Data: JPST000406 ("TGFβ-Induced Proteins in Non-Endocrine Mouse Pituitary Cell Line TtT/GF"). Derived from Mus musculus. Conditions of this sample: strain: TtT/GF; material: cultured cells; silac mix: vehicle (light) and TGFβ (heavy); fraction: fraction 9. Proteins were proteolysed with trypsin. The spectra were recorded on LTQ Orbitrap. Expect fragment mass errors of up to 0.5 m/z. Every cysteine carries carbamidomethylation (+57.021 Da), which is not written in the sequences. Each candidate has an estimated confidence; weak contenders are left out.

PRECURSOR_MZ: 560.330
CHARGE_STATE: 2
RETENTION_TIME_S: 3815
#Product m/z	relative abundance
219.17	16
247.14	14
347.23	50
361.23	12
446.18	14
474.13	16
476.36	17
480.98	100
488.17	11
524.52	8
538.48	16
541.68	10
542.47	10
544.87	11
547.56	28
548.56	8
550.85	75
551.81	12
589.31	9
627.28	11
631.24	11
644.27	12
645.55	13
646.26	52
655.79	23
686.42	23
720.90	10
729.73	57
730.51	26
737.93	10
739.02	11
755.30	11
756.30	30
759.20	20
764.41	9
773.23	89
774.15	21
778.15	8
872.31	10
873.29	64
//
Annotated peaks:
347.23	y3 +PPK(+6.02)
476.36	y4 +E
589.31	y5 +I
646.26	y6 +G
759.20	y7 +L
873.29	y8 +N
247.14	b2 +FV
361.23	b3 +N
474.13	b4 +L
644.27	b6 +GI
773.23	b7 +E
627.28	b6-NH3
755.30	b7-H2O
756.30	b7-NH3
219.17	a2
446.18	a4
550.85	p-H2O++
774.15	b7 13C
Call: FVNLGIEPPK(+6.02)
Confidence: near certain
Alternative assignments: none found
PTMs: a heavy SILAC label on K10
Elemental formula: C47[13C]6H84N12O14
Intensity explained: 56%
Protein match: 26S proteasome regulatory subunit 7 (Psmc2, P46471)
Taxon: Mus musculus
Residues whose order the peaks leave open: F1-V2, P8-K10